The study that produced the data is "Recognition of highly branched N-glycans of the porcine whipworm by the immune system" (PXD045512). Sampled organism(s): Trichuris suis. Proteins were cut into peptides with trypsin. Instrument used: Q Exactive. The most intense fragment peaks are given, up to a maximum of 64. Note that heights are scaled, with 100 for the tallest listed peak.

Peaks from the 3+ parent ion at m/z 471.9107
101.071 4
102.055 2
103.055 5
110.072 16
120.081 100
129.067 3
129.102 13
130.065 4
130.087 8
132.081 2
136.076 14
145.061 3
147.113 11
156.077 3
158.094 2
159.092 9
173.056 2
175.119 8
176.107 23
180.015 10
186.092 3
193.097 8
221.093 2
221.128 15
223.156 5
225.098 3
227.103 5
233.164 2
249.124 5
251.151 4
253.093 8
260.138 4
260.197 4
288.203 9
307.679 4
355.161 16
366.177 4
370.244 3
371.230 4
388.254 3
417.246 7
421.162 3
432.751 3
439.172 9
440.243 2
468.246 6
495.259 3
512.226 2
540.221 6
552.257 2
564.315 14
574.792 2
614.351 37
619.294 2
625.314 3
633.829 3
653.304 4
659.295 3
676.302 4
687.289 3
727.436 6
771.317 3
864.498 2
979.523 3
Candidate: FTWDHIPEQLK (prob. 0.99)
Modified residues: none
Molecular formula: C67H96N16O18
Mass error: +1.0 ppm
Cleavages seen: 9 of 10
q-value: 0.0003
Precursor neutral mass: 1412.710 Da
Residues whose order the peaks leave open: P7-E8
Ions assigned: y1 (147.113) | y2 (260.197) | y3 (388.254) | y5 (614.351) | y5++ (307.679) | y6 (727.436) | y7 (864.498) | y7++ (432.751) | y8 (979.523) | y10++ (633.829) | b2 (249.124) | b5 (687.289) | y1-H2O (129.102) | y1-NH3 (130.087) | y3-H2O (370.244) | y3-NH3 (371.230) | y9-NH3++ (574.792) | a2 (221.128) | a5 (659.295) | internal-HI-CO (223.156) | internal-DH-CO (225.098) | internal-PE (227.103) | internal-HI (251.151) | internal-DH (253.093) | internal-PEQ (355.161) | internal-DHI (366.177) | internal-WDH (439.172) | internal-IPEQ (468.246) | internal-TWDH (540.221) | internal-WDHI (552.257) | Imm-Q (101.071) | Imm-E (102.055) | Imm-H (110.072) | Imm-F (120.081) | Imm-W (159.092)